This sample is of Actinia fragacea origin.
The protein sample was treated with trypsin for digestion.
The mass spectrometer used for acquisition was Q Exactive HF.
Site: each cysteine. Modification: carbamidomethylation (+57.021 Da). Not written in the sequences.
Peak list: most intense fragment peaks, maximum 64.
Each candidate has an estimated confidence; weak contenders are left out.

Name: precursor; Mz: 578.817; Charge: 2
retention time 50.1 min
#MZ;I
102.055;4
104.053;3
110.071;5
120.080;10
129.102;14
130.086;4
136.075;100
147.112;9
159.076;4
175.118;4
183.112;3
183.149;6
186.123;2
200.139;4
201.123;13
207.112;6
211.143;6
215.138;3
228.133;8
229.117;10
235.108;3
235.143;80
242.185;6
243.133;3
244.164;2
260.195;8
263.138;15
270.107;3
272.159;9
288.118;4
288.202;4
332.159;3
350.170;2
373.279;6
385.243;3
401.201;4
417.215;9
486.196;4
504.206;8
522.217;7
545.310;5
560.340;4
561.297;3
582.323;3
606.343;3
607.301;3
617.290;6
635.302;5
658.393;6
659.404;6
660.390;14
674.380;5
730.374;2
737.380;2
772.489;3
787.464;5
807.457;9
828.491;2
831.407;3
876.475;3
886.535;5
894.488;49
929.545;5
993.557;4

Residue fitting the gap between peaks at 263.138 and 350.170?
The difference is 87.032, which corresponds to serine (S), residue mass 87.032.

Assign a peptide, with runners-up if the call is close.
YVSFGTEILK
Posterior probability: 99%

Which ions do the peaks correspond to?
  102.055 Imm-E
  120.080 Imm-F
  129.102 y1-18
  130.086 y1-17
  136.075 Imm-Y
  147.112 y1
  159.076 internal GT
  207.112 internal SF-28
  215.138 internal EI-28
  235.108 internal SF
  235.143 a2
  242.185 y2-18
  243.133 internal EI
  260.195 y2
  263.138 b2
  270.107 internal GTE-18
  288.118 internal GTE
  332.159 b3-18
  350.170 b3
  373.279 y3
  401.201 internal GTEI
  660.390 y6
  807.457 y7
  876.475 y8-18
  894.488 y8
  993.557 y9

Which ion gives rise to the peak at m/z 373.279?
m/z 373.279 corresponds to y3, i.e. the last 3 residues (ILK), charge 1+.

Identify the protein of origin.
Transaldolase (LOC116300238, A0A6P8IA19, Actinia tenebrosa), residues 78 to 87.

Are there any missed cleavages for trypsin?
None present.